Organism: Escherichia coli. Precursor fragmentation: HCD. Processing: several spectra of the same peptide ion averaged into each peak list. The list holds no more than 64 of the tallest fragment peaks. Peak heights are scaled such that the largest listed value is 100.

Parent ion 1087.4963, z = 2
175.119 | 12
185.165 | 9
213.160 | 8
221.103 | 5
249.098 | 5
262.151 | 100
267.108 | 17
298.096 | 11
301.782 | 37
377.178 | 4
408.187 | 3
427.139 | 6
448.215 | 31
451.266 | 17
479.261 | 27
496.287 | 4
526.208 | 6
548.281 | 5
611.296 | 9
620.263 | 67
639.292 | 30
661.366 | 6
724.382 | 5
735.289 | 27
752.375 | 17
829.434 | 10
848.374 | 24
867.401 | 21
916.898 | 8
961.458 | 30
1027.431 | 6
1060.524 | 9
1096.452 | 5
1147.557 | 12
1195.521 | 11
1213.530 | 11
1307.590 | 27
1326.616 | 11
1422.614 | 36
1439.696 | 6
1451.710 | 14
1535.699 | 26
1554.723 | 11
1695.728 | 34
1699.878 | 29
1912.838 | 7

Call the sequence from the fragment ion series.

The neutral mass calculated from the precursor m/z 1087.4963 and charge 2+ is 2172.978 Da.

y fragments, read from the C-terminus, starting with one water and one proton (19.018):
y1 175.119: +156.101 = R
y2 262.151: +87.032 = S
y3 377.178: +115.027 = D
y4 448.215: +71.037 = A
y6 620.263: +172.048 = a gap that may be D + G (this step gives no order)
y7 735.289: +115.026 = D
y8 848.374: +113.085 = L/I
y9 961.458: +113.084 = L/I
y10 1060.524: +99.066 = V
y11 1147.557: +87.033 = S
y ion 1307.590: +160.033 = a gap that may be C + G (this step gives no order)
y ion 1422.614: +115.024 = D
y ion 1535.699: +113.085 = L/I
y ion 1695.728: +160.029 = a gap that may be C + G (this step gives no order)
Remainder from the last y ion to MH+: 478.26 = a gap, left open

From a start of one proton (1.007), the b ions read from the N-terminal end:
b2 213.160: +212.153 = a gap that may be L/I + V (this step gives no order)
b4 479.261: +266.101 = a gap that may be E + H (this step gives no order)
b ion 639.292: +160.031 = a gap that may be C + G (this step gives no order)
b ion 752.375: +113.083 = L/I
b ion 867.401: +115.026 = D
b ion 1027.431: +160.030 = a gap that may be C + G (this step gives no order)
b ion 1213.530: +186.099 = a gap that may be W, or S + V (this step gives no order)
b ion 1326.616: +113.086 = L/I
b ion 1439.696: +113.080 = L/I
b ion 1554.723: +115.027 = D
b ion 1912.838: +358.115 = a gap, left open
Gap from the last b ion to MH+ - H2O: 243.14 = a gap that may be D + K, or R + S (this step gives no order)

These steps get as far as {212.153}{266.101}{160.031}LD{160.030}SVLLD{172.048}ADSR, leaving the gaps open. Mass does not tell L from I, so L stands for either.

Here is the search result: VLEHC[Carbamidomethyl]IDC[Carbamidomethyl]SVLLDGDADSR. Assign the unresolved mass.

212.153 = VL (calculated 212.152)
266.101 = EH (calculated 266.102)
160.031 = C[Carbamidomethyl] (calculated 160.031)
160.030 = C[Carbamidomethyl] (calculated 160.031)
172.048 = GD (calculated 172.048)
Its calculated mass is 2172.978 Da, and the precursor gives 2172.978.

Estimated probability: 99%
Labelled peaks: 262.151 -> y_2, 620.263 -> y_6, 1422.614 -> y_13, 1695.728 -> y_15, 448.215 -> y_4, 639.292 -> b_5, 961.458 -> y_9, 479.261 -> b_4, 735.289 -> y_7, 1307.590 -> y_12, 1535.699 -> y_14, 848.374 -> y_8, 867.401 -> b_7, 451.266 -> a_4, 267.108 -> EH internal, 752.375 -> b_6, 175.119 -> y_1, 1147.557 -> y_11, 298.096 -> HC[Carbamidomethyl] internal, 1554.723 -> b_13, 1195.521 -> b_10-H2O, 1213.530 -> b_10, 1326.616 -> b_11, 185.165 -> a_2, 611.296 -> a_5, 1060.524 -> y_10, 213.160 -> b_2, 916.898 -> y_16²⁺, 1912.838 -> b_17, 526.208 -> HC[Carbamidomethyl]ID internal, 1439.696 -> b_12, 427.139 -> EHC[Carbamidomethyl] internal, 1027.431 -> b_8, 249.098 -> EH-H2O internal, 724.382 -> a_6, 1096.452 -> b_9-H2O, 377.178 -> y_3